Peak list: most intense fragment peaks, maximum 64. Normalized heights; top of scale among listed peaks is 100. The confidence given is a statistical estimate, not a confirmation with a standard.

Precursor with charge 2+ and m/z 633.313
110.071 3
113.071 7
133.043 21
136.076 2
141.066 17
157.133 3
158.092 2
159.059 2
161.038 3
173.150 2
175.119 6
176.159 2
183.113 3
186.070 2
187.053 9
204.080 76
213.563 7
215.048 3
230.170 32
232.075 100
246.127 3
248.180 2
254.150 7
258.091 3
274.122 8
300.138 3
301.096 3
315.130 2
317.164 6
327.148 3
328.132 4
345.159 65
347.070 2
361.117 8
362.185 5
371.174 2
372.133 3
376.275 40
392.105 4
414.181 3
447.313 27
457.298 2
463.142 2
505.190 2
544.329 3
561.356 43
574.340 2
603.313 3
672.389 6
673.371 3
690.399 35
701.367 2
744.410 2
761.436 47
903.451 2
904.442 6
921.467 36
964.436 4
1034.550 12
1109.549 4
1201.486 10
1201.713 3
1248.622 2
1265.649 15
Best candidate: C(+57.02)ALC(+57.02)AENAK(+229.16)
Certainty: very high, 99%
Mods: carbamidomethylation on C1, carbamidomethylation on C4 and a TMT 6/10/11-plex tag on K9; Calculated mass: 1264.6107 Da; Matched intensity: 78%; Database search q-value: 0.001; Protein: Serine protease inhibitor Kazal-type 5 (SPINK5, Q9NQ38); Residues: 130-138; Protein's organism: Homo sapiens
Fragment ions: 133.043 is a1 | 204.080 is a2 | 230.170 is tag ion | 232.075 is b2 | 246.127 is internal-LC(+57.02)-CO | 274.122 is internal-LC(+57.02) | 315.130 is internal-AEN | 317.164 is a3 | 327.148 is b3-H2O | 345.159 is b3 | 361.117 is internal-C(+57.02)AE | 376.275 is y1 | 447.313 is y2 | 505.190 is b4 | 544.329 is y3-NH3 | 561.356 is y3 | 672.389 is y4-H2O | 673.371 is y4-NH3 | 690.399 is y4 | 744.410 is y5-NH3 | 761.436 is y5 | 903.451 is y6-H2O | 904.442 is y6-NH3 | 921.467 is y6 | 1034.550 is y7

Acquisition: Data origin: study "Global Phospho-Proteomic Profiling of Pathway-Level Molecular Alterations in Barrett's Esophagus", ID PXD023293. Organism: Homo sapiens. Digestion protease: trypsin. For these measurements the instrument was Q Exactive HF-X. Note that fragments of known charge are reported as if singly charged.